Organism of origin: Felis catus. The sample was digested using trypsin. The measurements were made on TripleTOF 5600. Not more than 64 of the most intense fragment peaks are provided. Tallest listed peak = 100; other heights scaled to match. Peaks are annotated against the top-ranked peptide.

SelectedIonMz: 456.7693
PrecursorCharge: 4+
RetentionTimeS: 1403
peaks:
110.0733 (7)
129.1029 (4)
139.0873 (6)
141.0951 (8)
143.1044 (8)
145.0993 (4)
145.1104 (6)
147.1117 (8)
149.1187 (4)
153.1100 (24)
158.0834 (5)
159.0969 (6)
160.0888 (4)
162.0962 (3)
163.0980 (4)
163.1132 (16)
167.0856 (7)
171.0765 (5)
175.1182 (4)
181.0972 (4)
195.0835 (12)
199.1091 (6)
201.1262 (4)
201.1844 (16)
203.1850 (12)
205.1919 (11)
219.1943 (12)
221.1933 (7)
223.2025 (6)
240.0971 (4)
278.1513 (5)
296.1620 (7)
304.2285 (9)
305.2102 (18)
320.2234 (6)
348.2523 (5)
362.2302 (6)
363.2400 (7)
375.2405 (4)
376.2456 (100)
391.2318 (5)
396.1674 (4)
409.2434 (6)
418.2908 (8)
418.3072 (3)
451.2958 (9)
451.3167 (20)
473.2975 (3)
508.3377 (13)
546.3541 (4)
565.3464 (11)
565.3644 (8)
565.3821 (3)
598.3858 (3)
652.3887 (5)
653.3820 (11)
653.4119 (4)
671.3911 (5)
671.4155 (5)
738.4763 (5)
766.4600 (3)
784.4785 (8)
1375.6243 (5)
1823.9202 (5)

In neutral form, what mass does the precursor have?
Take the m/z, subtract 1.00728, multiply what remains by 4, and you get 1823.048 Da.

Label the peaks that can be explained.
  451.32 y1 +K(+304.21)
  508.34 y2 +G
  565.36 y3 +G
  652.39 y4 +S
  376.25 b1 +(+304.21)-A
  473.30 b2 +P
  671.39 b4 +PT
  784.48 b5 +L
  653.38 b4-18
  766.46 b5-18
  348.25 a1
  409.24 int. PPTL
  305.21 tag ion

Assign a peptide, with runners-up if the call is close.
1. (+304.21)-APPTLLSTSSGGK(+304.21) | high

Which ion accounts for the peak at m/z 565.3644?
m/z: 565.3644 | Ion: y3 | Description: the last 3 residues (GGK), charge 1+

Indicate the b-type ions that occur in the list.
b1, b2, b4 and b5.

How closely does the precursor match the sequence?
The computed m/z is 456.7726; the error is therefore -7.3 ppm.

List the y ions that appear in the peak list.
y1, y2, y3 and y4.